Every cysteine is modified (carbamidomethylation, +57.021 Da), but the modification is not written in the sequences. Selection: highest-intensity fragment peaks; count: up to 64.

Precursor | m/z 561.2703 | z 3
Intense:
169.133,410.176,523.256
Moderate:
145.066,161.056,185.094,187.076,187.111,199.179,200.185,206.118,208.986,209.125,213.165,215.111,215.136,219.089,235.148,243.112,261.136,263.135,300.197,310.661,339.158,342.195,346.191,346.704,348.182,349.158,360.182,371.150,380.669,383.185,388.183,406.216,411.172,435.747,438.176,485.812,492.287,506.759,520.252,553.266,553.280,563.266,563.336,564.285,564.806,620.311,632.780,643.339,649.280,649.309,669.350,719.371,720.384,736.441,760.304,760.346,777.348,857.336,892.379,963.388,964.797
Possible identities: {"YVM[Oxidation]LPVADQENCVK": "confident, 99%"}
Mass error: +2.3 ppm | Intensity explained: 38% | Bonds covered: 10 of 13 | Observed mass: 1680.789 Da
Fragment matches: [(406.216, "y3 +CVK"), (520.252, "y4 +N"), (649.309, "y5 +E"), (777.348, "y6 +Q"), (892.379, "y7 +D"), (963.388, "y8 +A"), (263.135, "b2 +YV"), (410.176, "b3 +M[Oxidation]"), (523.256, "b4 +L"), (620.311, "b5 +P"), (719.371, "b6 +V"), (760.346, "y6-NH3"), (380.669, "y6-NH3 2+"), (438.176, "y7-NH3 2+"), (235.148, "a2"), (383.185, "internal PVAD"), (411.172, "b3 isotope"), (720.384, "b6 isotope")]

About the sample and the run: Sample details: organism: Felis catus; health: feline mammary carcinoma. Protease: trypsin.